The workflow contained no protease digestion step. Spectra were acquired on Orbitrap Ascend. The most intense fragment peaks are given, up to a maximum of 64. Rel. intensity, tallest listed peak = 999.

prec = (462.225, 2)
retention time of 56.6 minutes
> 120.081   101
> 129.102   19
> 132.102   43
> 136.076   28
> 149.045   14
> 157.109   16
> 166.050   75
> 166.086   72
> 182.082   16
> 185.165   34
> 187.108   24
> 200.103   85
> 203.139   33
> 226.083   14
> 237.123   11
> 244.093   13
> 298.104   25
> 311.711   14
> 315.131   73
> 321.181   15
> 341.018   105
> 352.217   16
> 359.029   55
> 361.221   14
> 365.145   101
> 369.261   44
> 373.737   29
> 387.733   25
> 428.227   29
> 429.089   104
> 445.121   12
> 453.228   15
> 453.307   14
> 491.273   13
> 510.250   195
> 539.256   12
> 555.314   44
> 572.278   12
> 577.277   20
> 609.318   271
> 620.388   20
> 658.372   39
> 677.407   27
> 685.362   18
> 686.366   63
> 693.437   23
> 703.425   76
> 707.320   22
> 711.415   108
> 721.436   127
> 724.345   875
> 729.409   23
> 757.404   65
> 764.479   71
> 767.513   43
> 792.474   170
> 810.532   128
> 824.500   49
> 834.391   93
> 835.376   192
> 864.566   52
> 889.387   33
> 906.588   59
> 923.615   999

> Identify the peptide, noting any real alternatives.
AQDVGRMF
Confidence in the match: 99%
Alternatives: n/a

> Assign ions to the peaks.
166.09 (y1) | 453.23 (y3) | 510.25 (y4) | 609.32 (y5) | 724.35 (y6) | 200.10 (b2) | 315.13 (b3) | 707.32 (y6-NH3) | 834.39 (y7-H2O) | 835.38 (y7-NH3) | 298.10 (b3-NH3) | 428.23 (internal DVGR) | 120.08 (F immonium)
Further peaks fit a co-eluting peptide: VLRPPGTAL, 2+, precursor 462.29. Ions: 132.10 (y1) | 203.14 (y2) | 369.26 (b3) | 555.31 (y6) | 620.39 (b6) | 711.42 (y7) | 721.44 (b7) | 792.47 (b8) | 824.50 (y8)